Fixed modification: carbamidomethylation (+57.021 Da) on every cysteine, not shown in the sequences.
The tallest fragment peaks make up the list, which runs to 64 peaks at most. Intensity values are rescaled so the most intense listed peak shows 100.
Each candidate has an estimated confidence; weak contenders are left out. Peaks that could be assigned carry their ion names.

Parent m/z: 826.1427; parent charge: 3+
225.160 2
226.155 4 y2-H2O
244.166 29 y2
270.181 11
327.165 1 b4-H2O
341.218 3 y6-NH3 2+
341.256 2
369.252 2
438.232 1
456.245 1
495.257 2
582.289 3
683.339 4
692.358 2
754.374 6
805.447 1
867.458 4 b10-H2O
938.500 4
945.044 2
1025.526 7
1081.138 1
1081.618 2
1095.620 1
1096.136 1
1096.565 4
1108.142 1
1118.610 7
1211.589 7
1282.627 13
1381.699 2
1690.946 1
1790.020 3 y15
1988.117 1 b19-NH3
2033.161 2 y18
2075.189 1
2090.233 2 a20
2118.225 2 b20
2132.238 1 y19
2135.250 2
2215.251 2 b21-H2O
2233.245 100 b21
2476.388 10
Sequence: ASSVVVSGTPIRRPWGQILLDPK
Est. probability: 60%

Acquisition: organism=Verticillium dahliae JR2. Sample conditions: strain: JR2; material: mycelium; medium: simulated xylem medium; time: 2 days; extract: GFP pull-down eluate. Proteolysis was carried out with trypsin. The instrument was Q Exactive HF. The software merged each recognised isotope cluster into one peak at charge 1.